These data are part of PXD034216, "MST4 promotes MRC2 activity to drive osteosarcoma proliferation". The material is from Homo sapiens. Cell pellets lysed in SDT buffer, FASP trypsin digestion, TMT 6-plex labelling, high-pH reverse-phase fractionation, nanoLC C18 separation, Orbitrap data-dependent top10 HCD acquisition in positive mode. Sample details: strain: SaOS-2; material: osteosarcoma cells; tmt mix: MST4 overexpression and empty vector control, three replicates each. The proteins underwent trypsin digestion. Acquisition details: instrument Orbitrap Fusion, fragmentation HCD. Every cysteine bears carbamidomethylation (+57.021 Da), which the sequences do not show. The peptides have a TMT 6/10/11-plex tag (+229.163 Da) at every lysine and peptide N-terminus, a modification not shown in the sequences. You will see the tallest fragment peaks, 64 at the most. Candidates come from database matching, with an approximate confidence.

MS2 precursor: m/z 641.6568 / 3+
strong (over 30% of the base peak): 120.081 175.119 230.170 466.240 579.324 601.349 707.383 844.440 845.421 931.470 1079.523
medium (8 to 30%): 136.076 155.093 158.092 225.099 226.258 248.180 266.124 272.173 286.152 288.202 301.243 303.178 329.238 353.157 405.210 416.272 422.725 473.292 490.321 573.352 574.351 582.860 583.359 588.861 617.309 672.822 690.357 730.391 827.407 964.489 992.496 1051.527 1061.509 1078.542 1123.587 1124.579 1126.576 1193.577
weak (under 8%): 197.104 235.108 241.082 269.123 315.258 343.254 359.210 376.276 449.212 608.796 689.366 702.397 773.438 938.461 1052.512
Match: VSGQEDFSHQLYQR - very strong
Elemental formula: C81[13C]4H128N23[15N]O27; Calculated mass: 1921.9485 Da; Precursor error: +0.0 ppm; Explained intensity: 81%; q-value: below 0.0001; Protein match: Protein angel homolog 1 (ANGEL1, Q9UNK9); Residues: 461-474; Protein's organism: Homo sapiens; Observed mass: 1921.949 Da
Fragment matches: {"845.421": "b6", "120.081": "imm. F", "230.170": "cleaved tag", "707.383": "y5", "175.119": "y1", "579.324": "y4", "601.349": "b4", "844.440": "y6", "1079.523": "b8", "466.240": "y3", "931.470": "y7", "329.238": "b1", "473.292": "b3", "136.076": "imm. Y", "1061.509": "b8-18", "416.272": "b2", "730.391": "b5", "225.099": "int SH", "422.725": "y6^2+", "690.357": "y5-17", "992.496": "b7", "303.178": "y2", "672.822": "b10^2+", "266.124": "int HQ", "286.152": "y2-17", "301.243": "a1", "405.210": "int QLY", "158.092": "y1-17", "1078.542": "y8", "573.352": "a4", "1051.527": "a8", "964.489": "a7", "827.407": "b6-18", "1193.577": "y9", "353.157": "int SHQ", "235.108": "int FS", "702.397": "a5", "608.796": "b9^2+", "197.104": "int SH-28", "449.212": "y3-17"}